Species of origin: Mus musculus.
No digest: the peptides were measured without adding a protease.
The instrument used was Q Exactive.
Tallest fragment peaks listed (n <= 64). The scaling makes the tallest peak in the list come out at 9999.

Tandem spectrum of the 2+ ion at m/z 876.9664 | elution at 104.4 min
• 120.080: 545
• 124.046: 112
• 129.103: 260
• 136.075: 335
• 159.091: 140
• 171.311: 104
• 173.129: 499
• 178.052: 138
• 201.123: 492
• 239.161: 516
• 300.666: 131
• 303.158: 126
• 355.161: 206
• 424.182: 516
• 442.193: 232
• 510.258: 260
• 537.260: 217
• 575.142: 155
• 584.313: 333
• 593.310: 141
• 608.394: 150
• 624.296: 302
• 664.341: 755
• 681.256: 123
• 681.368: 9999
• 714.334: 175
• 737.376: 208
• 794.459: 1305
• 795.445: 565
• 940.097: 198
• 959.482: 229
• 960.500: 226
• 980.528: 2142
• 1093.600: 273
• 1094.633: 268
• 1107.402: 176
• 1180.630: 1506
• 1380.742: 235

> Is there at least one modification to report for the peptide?
No, none to report.

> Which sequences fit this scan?
SLDGSLSLWLPPGPRSA, high, 99%

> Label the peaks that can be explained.
159.091 [immonium W] | 173.129 [a2] | 201.123 [b2] | 355.161 [b4-H2O] | 442.193 [b5-H2O] | 584.313 [y6] | 664.341 [y7-NH3] | 681.368 [y7] | 794.459 [y8] | 959.482 [b9] | 980.528 [y9] | 1093.600 [y10] | 1180.630 [y11] | 1380.742 [y13]

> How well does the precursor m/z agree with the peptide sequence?
The expected m/z is 876.9676, making the error -1.4 ppm.